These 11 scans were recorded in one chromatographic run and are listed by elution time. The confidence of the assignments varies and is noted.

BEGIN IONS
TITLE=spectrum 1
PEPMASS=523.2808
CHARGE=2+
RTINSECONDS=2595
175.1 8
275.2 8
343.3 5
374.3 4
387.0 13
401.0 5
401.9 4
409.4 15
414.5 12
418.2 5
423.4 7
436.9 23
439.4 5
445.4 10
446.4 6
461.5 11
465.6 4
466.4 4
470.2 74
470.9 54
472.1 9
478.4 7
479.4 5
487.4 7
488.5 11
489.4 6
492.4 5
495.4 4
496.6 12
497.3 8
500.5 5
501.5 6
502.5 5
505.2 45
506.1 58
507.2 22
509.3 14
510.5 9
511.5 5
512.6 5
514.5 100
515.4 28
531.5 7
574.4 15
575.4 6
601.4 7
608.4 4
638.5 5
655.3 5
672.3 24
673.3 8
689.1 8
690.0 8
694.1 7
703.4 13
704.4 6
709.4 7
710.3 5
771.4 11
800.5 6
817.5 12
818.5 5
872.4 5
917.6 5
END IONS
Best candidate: (+27.99)-SLNEEAVKK
Probability: 85%
Share of listed intensity explained: 31%
Marked peaks: 275.2 = y2, 374.3 = y3, 445.4 = y4, 574.4 = y5, 703.4 = y6, 817.5 = y7, 409.4 = y7^2, 343.3 = b3, 601.4 = b5, 672.3 = b6, 771.4 = b7, 800.5 = y7-17, 655.3 = b6-17, 514.5 = precursor-18^2, 575.4 = y5 M+1, 673.3 = b6 M+1, 704.4 = y6 M+1, 818.5 = y7 M+1

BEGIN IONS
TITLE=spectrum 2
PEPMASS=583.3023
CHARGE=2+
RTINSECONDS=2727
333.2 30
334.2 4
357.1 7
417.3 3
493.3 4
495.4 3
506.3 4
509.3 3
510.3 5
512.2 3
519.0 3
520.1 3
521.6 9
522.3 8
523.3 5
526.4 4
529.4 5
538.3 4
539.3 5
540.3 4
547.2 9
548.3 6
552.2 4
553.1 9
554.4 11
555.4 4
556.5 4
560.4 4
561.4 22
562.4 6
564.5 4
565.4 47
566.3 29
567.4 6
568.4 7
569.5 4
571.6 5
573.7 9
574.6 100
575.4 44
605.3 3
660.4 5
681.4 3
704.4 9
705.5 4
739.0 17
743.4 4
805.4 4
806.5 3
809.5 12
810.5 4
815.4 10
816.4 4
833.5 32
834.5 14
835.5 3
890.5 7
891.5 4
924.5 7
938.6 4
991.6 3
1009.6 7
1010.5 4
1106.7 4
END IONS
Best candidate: no peptide assigned

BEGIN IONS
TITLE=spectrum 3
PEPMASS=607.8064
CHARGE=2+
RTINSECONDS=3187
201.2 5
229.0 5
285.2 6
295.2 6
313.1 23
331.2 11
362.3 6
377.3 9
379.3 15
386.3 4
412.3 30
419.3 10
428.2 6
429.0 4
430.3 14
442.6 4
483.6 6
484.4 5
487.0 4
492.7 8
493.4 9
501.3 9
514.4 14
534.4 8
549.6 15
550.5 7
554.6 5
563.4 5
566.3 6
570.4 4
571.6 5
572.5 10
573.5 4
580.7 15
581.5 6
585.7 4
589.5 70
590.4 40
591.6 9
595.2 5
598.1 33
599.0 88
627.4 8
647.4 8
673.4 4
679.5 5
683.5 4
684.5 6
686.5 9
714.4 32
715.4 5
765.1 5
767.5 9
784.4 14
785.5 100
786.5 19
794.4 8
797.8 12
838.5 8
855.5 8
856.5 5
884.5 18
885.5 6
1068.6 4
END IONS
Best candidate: (+27.99)-SNTVASLHTEK
Probability: 75%
Other candidates: S(+27.99)NTVASLHTEK (confidence 15%)
Marked peaks (first sequence): 377.3 = y3, 514.4 = y4, 627.4 = y5, 714.4 = y6, 785.5 = y7, 884.5 = y8, 493.4 = y9^2, 331.2 = b3, 430.3 = b4, 501.3 = b5, 838.5 = b8, 1068.6 = b10, 767.5 = y7-18, 313.1 = b3-18, 412.3 = b4-18, 570.4 = b6-18, 683.5 = b7-18, 684.5 = b7-17, 673.4 = a7, 599.0 = precursor-18^2, 715.4 = y6 M+1, 786.5 = y7 M+1, 885.5 = y8 M+1

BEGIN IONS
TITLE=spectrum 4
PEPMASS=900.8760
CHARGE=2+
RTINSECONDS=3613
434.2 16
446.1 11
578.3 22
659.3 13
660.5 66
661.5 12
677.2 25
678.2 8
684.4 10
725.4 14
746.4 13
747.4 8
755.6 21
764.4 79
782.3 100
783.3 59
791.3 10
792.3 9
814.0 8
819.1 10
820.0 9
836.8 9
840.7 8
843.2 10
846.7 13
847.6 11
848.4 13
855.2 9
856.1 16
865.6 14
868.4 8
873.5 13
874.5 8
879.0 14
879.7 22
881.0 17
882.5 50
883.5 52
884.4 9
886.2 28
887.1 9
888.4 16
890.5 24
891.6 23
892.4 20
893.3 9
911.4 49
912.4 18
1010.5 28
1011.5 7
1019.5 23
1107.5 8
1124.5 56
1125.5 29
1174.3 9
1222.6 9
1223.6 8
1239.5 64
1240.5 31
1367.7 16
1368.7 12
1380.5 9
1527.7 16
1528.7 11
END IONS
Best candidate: C(+71.04)VC(+57.02)KDNVEGFNC(+57.02)ER
Probability: 75%
Marked peaks: 578.3 = y4, 725.4 = y5, 782.3 = y6, 911.4 = y7, 1010.5 = y8, 1124.5 = y9, 1239.5 = y10, 1367.7 = y11, 684.4 = y11^2, 1527.7 = y12, 764.4 = y12^2, 434.2 = b3, 677.2 = b5, 791.3 = b6, 890.5 = b7, 1019.5 = b8, 1107.5 = y9-17, 659.3 = b5-18, 814.0 = y13^2 or b13^2, 678.2 = b5 M+1, 783.3 = y6 M+1, 912.4 = y7 M+1, 1011.5 = y8 M+1, 1125.5 = y9 M+1, 1240.5 = y10 M+1, 1368.7 = y11 M+1, 1528.7 = y12 M+1

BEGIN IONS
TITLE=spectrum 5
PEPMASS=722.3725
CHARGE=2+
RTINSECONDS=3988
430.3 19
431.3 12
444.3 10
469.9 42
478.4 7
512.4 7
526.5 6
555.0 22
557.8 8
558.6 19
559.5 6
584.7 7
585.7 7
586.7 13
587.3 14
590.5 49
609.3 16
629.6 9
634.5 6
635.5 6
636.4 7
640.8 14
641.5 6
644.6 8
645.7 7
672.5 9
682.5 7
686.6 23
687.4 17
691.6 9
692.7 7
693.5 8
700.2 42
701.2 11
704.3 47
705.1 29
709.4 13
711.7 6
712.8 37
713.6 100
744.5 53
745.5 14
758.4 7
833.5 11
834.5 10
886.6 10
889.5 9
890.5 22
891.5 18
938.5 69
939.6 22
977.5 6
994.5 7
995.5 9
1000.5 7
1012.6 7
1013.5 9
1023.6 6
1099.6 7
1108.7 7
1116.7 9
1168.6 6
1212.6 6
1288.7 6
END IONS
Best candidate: YTAGIH(+57.02)GNEVLGR
Probability: 75%
Marked peaks: 444.3 = y4, 744.5 = y7, 938.5 = y8, 469.9 = y8^2, 526.5 = y9^2, 1108.7 = y10, 555.0 = y10^2, 590.5 = y11^2, 700.2 = b6, 1000.5 = b9, 1099.6 = b10, 1212.6 = b11, 682.5 = b6-18, 478.4 = a5, 713.6 = precursor-18^2, 701.2 = b6 M+1, 745.5 = y7 M+1, 939.6 = y8 M+1

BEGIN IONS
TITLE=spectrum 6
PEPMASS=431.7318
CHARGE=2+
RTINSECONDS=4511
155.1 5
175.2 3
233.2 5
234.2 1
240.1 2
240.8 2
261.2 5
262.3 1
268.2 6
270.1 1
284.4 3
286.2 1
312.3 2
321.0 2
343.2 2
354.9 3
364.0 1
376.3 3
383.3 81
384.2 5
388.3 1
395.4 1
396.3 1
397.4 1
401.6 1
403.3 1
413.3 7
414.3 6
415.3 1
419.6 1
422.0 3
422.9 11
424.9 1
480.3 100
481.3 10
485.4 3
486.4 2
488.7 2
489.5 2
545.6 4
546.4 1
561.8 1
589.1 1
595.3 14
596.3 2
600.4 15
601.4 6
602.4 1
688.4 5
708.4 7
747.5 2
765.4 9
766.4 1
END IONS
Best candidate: PGLDPAHR
Probability: 99%
Share of listed intensity explained: 71% | Termini: one end was not made by the enzyme
Marked peaks: 175.2 = y1, 480.3 = y4, 595.3 = y5, 708.4 = y6, 354.9 = y6^2, 765.4 = y7, 155.1 = b2, 268.2 = b3, 688.4 = b7, 383.3 = y3 or b4, 422.9 = precursor-18^2, 481.3 = y4 M+1, 596.3 = y5 M+1, 766.4 = y7 M+1

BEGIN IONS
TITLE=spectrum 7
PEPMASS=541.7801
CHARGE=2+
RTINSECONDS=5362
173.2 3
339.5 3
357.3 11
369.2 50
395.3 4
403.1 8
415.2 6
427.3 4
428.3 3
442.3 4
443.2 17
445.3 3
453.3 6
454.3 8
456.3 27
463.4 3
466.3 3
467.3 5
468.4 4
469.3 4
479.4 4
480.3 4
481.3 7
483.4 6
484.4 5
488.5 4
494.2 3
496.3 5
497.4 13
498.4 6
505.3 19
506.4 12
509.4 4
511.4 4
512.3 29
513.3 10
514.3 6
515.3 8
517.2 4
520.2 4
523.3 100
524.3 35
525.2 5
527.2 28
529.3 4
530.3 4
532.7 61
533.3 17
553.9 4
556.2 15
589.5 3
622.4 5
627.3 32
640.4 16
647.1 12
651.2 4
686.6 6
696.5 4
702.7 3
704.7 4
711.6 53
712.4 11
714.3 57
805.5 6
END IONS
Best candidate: (+27.99)-ADDILASPPR
Probability: 35%
Marked peaks: 369.2 = y3, 456.3 = y4, 527.2 = y5, 640.4 = y6, 443.2 = b4, 556.2 = b5, 627.3 = b6, 714.3 = b7, 509.4 = y5-18, 622.4 = y6-18, 415.2 = a4, 532.7 = precursor-18^2

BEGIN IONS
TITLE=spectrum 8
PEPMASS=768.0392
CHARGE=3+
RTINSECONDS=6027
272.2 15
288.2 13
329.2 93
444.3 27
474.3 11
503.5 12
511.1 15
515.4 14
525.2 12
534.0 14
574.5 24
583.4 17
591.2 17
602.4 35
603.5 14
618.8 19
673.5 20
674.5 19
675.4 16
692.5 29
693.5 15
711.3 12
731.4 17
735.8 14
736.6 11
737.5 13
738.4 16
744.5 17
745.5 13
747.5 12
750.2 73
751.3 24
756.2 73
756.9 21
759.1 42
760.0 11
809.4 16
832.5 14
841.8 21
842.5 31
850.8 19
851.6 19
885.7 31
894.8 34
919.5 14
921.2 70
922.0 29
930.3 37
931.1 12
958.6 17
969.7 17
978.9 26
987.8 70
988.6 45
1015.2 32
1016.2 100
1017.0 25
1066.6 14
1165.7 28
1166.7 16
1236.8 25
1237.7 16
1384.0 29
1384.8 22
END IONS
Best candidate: NPLGEGPVSNTVAFSTESAD(+57.02)PR
Probability: 35%
Marked peaks: 272.2 = y2, 444.3 = y3, 515.4 = y4, 602.4 = y5, 731.4 = y6, 832.5 = y7, 919.5 = y8, 851.6 = b9, 1165.7 = b12, 583.4 = b12^2, 1384.0 = b14, 692.5 = b14^2, 894.8 = b18^2, 930.3 = b19^2, 1016.2 = b20^2, 747.5 = b8-17, 574.5 = b12-18^2, 885.7 = b18-18^2, 921.2 = b19-18^2, 534.0 = b11^2 or y9^2, 618.8 = y11^2 or b13^2, 1066.6 = y9 or b11, 1236.8 = b13 or y11, 603.5 = y5 M+1, 1166.7 = b12 M+1, 1384.8 = b14 M+1

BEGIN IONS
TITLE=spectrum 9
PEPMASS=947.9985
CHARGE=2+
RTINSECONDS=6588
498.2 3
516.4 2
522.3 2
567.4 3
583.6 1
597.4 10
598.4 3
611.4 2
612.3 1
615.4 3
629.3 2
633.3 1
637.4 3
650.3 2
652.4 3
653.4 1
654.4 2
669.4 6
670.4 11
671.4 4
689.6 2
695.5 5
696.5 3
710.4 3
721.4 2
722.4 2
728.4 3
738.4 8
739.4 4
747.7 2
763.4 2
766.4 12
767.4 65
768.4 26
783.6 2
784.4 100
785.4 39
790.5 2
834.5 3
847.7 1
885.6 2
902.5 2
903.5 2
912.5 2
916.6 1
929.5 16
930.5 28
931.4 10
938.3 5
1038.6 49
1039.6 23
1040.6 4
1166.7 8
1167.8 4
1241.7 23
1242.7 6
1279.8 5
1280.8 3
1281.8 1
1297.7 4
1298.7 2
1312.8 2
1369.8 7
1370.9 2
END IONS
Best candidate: unidentified

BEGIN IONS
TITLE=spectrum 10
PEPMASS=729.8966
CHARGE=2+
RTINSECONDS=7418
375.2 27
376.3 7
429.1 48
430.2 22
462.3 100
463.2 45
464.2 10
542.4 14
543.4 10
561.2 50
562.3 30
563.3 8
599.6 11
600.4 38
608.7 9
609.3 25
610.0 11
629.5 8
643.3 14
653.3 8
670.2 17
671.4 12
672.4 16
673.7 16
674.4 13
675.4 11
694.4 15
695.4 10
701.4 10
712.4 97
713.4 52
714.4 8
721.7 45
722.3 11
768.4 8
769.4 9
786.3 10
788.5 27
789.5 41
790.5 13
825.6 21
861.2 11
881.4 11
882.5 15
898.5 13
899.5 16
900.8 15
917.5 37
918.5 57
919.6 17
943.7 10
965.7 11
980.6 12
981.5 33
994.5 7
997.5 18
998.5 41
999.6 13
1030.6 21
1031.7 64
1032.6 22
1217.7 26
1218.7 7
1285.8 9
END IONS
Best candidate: LEE(+57.02)LENLVSSLR
Probability: 55%
Other candidates: LE(+57.02)ELENLVSSLR (confidence 20%)
Marked peaks (first sequence): 375.2 = y3, 462.3 = y4, 561.2 = y5, 674.4 = y6, 788.5 = y7, 917.5 = y8, 1030.6 = y9, 429.1 = b3, 898.5 = b7, 997.5 = b8, 899.5 = y8-18, 653.3 = b5-18, 768.4 = b6-17, 881.4 = b7-17, 980.6 = b8-17, 643.3 = a5, 721.7 = precursor-17^2, 376.3 = y3 M+1

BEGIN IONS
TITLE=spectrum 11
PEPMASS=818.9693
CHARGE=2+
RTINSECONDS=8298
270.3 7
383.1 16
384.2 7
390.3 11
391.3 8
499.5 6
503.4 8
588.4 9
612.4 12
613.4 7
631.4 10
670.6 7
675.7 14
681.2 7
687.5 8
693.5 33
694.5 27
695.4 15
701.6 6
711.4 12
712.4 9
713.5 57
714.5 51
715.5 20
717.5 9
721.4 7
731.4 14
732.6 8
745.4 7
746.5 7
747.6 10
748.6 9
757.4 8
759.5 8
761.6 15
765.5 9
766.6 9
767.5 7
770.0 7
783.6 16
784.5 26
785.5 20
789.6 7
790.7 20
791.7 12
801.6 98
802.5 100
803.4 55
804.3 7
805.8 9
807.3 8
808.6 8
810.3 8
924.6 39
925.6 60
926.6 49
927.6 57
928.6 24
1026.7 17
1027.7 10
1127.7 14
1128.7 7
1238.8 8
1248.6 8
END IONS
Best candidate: (+27.99)-QLLQTVNVPIIDGAK
Probability: 90%
Share of listed intensity explained: 22%
Marked peaks: 390.3 = y4, 503.4 = y5, 713.5 = y7, 926.6 = y9, 270.3 = b2, 383.1 = b3, 612.4 = b5, 711.4 = b6, 924.6 = b8, 693.5 = b6-18, 807.3 = b7-18, 808.6 = b7-17

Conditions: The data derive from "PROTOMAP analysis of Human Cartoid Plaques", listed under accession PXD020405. Sample origin: Homo sapiens. Sample conditions: material: carotid atherosclerotic plaque tissue; clinical group: carotid atherosclerosis; method: SDS-PAGE in-gel tryptic digest, label-free LC-MS/MS; fraction: gel band 1. Digest: trypsin. The fragmentation method was CID. Fragments were measured at unit resolution, so match them within 0.5 m/z.